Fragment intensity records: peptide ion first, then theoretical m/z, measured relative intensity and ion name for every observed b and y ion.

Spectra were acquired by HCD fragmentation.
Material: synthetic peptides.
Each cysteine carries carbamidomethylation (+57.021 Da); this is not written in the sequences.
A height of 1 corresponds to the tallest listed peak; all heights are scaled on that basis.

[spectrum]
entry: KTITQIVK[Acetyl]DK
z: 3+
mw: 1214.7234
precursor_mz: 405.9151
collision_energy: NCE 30
M/Z,I(rel),ion
147.113,0.110,y1
230.150,0.030,b2
262.140,0.300,y2
266.160,0.090,y4^2
286.674,0.020,b5^2
322.703,0.010,y5^2
343.234,0.130,b3
432.245,0.950,y3
444.282,0.110,b4
531.314,1.000,y4
572.340,0.340,b5
644.398,0.300,y5
685.424,0.100,b6

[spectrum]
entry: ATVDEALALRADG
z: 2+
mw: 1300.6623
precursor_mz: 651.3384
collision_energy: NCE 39
M/Z,I(rel),ion
173.092,0.650,b2
191.066,0.020,y2
262.103,0.030,y3
387.187,0.110,b4
418.204,0.370,y4
516.230,0.050,b5
531.289,0.410,y5
587.267,0.020,b6
602.326,1.000,y6
715.410,0.850,y7
786.447,0.900,y8
915.489,0.580,y9
1030.516,0.950,y10
1129.585,0.270,y11
1230.632,0.020,y12

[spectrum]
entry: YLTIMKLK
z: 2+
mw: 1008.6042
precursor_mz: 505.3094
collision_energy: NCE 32
M/Z,I(rel),ion
147.113,0.150,y1
260.197,0.100,y2
277.155,0.320,b2
367.236,0.050,y6^2
378.202,0.070,b3
388.292,0.130,y3
423.778,0.050,y7^2
519.332,0.270,y4
632.416,0.200,y5
733.464,1.000,y6
846.548,0.160,y7

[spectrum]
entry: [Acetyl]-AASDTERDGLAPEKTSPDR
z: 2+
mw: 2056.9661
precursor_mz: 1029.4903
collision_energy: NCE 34
M/Z,I(rel),ion
175.119,0.990,y1
185.092,0.060,b2
272.124,0.030,b3
290.146,0.010,y2
387.151,0.020,b4
387.199,0.130,y3
474.231,0.110,y4
488.199,0.040,b5
575.278,0.080,y5
585.809,0.020,y11^2
617.241,0.010,b6
643.323,0.020,y12^2
703.373,0.280,y6
721.373,0.310,y13^2
773.342,0.090,b7
785.895,0.050,y14^2
792.879,0.030,b15^2
832.416,0.010,y7
836.418,1.000,y15^2
884.921,0.030,b17^2
888.369,0.460,b8
893.932,0.040,y16^2
929.469,0.270,y8
937.448,0.020,y17^2
942.435,0.070,b18^2
945.391,0.030,b9
972.966,0.030,y18^2
1000.506,0.130,y9
1058.475,0.070,b10
1113.590,0.030,y10
1129.512,0.210,b11
1170.611,0.370,y11
1285.638,0.090,y12
1355.607,0.150,b13
1483.702,0.040,b14
1584.750,0.010,b15
1883.862,0.130,b18

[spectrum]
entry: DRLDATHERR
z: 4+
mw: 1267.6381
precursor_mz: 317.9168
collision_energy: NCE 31
M/Z,I(rel),ion
166.114,0.086,y2^2
175.119,0.531,y1
199.779,0.123,y4^3
230.635,0.086,y3^2
250.627,0.049,b4^2
272.135,0.926,b2
286.145,0.062,b5^2
299.164,0.753,y4^2
331.220,0.198,y2
349.688,0.778,y5^2
385.207,1.000,y6^2
442.720,0.271,y7^2
460.263,0.062,y3
500.246,0.654,b4
571.283,0.086,b5

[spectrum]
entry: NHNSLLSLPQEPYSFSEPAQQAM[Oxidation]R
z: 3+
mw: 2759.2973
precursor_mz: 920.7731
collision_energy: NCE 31
M/Z,I(rel),ion
175.119,0.108,y1
252.109,0.376,b2
261.129,0.215,y4^2
322.154,0.054,y2
340.180,0.011,b6^2
366.152,0.118,b3
393.191,0.108,y3
409.203,0.237,y7^2
440.238,0.021,b8^2
453.184,0.204,b4
521.250,0.183,y4
566.268,0.344,b5
617.315,0.065,b11^2
649.309,0.108,y5
665.841,0.011,b12^2
679.352,0.473,b6
720.346,0.097,y6
764.348,0.118,y13^2
766.384,0.301,b7
817.398,1.000,y7
828.870,0.011,y14^2
864.423,0.032,b15^2
879.468,0.538,b8
941.425,0.065,y16^2
946.441,0.172,y8
976.521,0.021,b9
1033.473,0.365,y9
1104.580,0.054,b10
1180.542,0.140,y10
1233.622,0.194,b11
1267.574,0.194,y11
1430.637,0.054,y12
1493.738,0.011,b13
1527.690,0.237,y13
1656.732,0.021,y14

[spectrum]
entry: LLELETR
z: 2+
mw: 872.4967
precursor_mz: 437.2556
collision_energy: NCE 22
M/Z,I(rel),ion
227.175,0.370,b2
276.167,0.060,y2
356.218,0.080,b3
380.714,0.050,y6^2
405.209,0.080,y3
469.302,0.010,b4
518.293,0.210,y4
647.336,1.000,y5
760.420,0.160,y6

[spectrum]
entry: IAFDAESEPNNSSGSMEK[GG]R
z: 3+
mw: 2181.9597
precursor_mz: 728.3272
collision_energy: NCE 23
M/Z,I(rel),ion
175.119,0.050,y1
185.128,0.450,b2
332.197,0.080,b3
411.200,0.050,y6^2
417.257,0.070,y2
447.224,0.150,b4
454.716,0.050,y7^2
498.232,0.070,y8^2
518.261,0.090,b5
546.299,0.070,y3
555.254,0.070,y9^2
647.304,0.090,b6
660.802,0.970,y11^2
677.340,0.090,y4
725.323,0.110,y12^2
734.336,0.040,b7
764.372,0.080,y5
768.839,0.530,y13^2
821.393,0.180,y6
833.360,0.410,y14^2
863.378,0.120,b8
868.879,0.520,y15^2
908.425,0.240,y7
926.392,0.680,y16^2
995.457,0.090,y8
999.927,1.000,y17^2
1035.445,0.290,y18^2
1109.500,0.040,y9
1320.596,0.160,y11

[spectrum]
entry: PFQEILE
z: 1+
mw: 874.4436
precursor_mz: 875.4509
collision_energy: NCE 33
M/Z,I(rel),ion
245.128,0.260,b2
261.145,0.040,y2
373.187,0.520,b3
502.230,1.000,b4
615.314,0.280,b5
728.398,0.060,b6

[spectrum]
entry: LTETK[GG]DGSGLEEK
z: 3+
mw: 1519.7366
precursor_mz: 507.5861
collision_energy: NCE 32
M/Z,I(rel),ion
147.113,0.220,y1
203.103,0.230,y3^2
215.139,0.410,b2
276.155,0.370,y2
331.671,0.030,y6^2
344.187,0.080,b5^2
405.198,0.230,y3
445.229,0.040,b4
502.238,0.030,b9^2
518.282,0.120,y4
538.765,0.230,y9^2
575.304,0.530,y5
589.288,0.410,y10^2
653.810,0.040,y11^2
662.336,0.270,y6
704.334,0.200,y12^2
719.357,0.750,y7
834.384,1.000,y8
1003.469,0.020,b9
1076.522,0.200,y9
1177.570,0.130,y10

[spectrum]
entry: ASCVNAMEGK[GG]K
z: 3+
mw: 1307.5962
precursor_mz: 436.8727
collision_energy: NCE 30
M/Z,I(rel),ion
147.113,0.320,y1
159.076,0.210,b2
319.107,0.120,b3
389.251,0.290,y2
418.175,0.080,b4
446.272,0.640,y3
532.218,0.290,b5
575.315,1.000,y4
575.771,0.040,y9^2
603.255,0.350,b6
706.355,0.460,y5
777.392,0.320,y6
891.435,0.360,y7
990.504,0.050,y8